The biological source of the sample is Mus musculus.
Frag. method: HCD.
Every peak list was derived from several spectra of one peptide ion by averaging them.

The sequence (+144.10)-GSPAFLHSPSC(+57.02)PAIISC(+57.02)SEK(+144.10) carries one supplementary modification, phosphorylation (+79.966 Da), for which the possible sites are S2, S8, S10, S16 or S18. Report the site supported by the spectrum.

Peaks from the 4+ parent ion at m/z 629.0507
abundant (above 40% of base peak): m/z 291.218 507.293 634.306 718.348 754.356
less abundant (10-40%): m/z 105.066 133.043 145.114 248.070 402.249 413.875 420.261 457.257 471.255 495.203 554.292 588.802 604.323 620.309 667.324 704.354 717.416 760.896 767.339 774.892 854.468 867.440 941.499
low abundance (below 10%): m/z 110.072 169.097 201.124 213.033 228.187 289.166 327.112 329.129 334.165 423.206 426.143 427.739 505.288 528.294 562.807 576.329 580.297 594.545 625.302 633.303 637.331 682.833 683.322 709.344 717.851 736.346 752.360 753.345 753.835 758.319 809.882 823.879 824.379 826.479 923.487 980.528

S10 is the site: (+144.10)-GSPAFLHSPS(+79.97)C(+57.02)PAIISC(+57.02)SEK(+144.10). Ion evidence (b8(2+) at 471.255 and b8 at 941.499) fits S10, not S8. S10 fits y5 at 754.356, b13(2+) at 767.339 and y6 at 867.440; the alternative, S16, fails to. The ions b6 at 717.416, b7 at 854.468 and b8 at 941.499 fit S10 and not S2.

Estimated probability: 0.95
Interpreted peaks: 291.22 y1, 420.26 y2, 507.29 y3, 667.32 y4, 334.17 y4(2+), 754.36 y5, 867.44 y6, 980.53 y7, 289.17 b2, 457.26 b4, 604.32 b5, 717.42 b6, 854.47 b7, 427.74 b7(2+), 941.50 b8, 471.26 b8(2+), 767.34 b13(2+), 823.88 b14(2+), 402.25 y2-18, 736.35 y5-18, 923.49 b8-18, 554.29 b10-98(2+), 634.31 b11-98(2+), 682.83 b12-98(2+), 718.35 b13-98(2+), 774.89 b14-98(2+), 576.33 a5, 826.48 a7, 169.10 int. PA, 201.12 int. IS, 248.07 int. SC(+57.02), 329.13 int. C(+57.02)PA, 110.07 imm. H, 133.04 imm. C(cam), 145.11 cleaved tag, 683.32 b12-98(2+)+i, 824.38 b14(2+)+i